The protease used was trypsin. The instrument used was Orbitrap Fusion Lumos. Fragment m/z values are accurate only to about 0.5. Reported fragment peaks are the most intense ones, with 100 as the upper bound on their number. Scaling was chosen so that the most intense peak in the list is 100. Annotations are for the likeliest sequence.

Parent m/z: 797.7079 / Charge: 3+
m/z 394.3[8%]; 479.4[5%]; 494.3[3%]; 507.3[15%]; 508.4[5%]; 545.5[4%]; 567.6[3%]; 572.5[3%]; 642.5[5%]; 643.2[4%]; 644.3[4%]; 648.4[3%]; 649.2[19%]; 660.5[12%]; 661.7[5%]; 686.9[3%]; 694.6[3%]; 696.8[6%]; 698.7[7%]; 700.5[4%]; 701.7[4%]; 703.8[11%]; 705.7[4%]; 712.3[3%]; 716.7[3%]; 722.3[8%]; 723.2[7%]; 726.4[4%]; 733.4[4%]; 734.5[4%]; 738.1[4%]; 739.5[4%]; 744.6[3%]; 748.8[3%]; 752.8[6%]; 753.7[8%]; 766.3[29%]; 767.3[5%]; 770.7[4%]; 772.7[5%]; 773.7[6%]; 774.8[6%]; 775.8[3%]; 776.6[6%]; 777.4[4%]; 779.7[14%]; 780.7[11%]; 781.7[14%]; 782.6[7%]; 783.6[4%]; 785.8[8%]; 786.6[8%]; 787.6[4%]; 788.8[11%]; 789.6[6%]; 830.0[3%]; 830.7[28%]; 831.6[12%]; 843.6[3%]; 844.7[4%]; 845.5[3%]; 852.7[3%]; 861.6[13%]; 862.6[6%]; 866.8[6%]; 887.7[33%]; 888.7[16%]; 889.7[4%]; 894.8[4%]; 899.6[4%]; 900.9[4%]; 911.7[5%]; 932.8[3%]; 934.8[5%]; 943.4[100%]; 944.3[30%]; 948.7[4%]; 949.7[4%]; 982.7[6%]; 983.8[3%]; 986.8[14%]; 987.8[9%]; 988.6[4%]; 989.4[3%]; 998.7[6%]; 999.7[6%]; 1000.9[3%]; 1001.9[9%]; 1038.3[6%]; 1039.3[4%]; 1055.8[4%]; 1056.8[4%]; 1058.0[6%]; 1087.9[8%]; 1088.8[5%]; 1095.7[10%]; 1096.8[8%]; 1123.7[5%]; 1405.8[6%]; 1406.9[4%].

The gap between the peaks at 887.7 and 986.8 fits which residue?
Observed 99.1, residue mass 99.1, matched to valine (V).

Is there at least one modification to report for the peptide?
Yes (oxidation on M11).

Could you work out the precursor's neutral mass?
Using (m/z − 1.00728) × 3, the mass is 2390.102 Da.

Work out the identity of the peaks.
m/z 545.5: y5
m/z 660.5: y6
m/z 773.7: y7
m/z 830.7: y8
m/z 887.7: y9
m/z 986.8: y10
m/z 567.6: y11^2
m/z 649.2: y12^2
m/z 766.3: y14^2
m/z 943.4: y17^2
m/z 394.3: b3
m/z 507.3: b4
m/z 733.4: b6
m/z 861.6: b7
m/z 1095.7: b9
m/z 703.8: b11^2
m/z 781.7: b13^2
m/z 1087.9: b19^2
m/z 642.5: y6-H2O
m/z 843.6: b7-H2O
m/z 508.4: b4 iso1
m/z 831.6: y8 iso1
m/z 862.6: b7 iso1
m/z 888.7: y9 iso1
m/z 987.8: y10 iso1
m/z 1096.8: b9 iso1

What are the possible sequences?
YDDLPEQSFYM[Oxidation]VGGIDEVVAK
Conf.: firm, 99%

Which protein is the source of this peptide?
ATP synthase subunit beta (SELMODRAFT_144585, D8R809), residues 396 to 416; number of other genes with the same peptide: 1.

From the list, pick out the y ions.
y5, y6, y7, y8, y9, y10, y11, y12, y14 and y17.

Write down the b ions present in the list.
b3, b4, b6, b7, b9, b11, b13 and b19.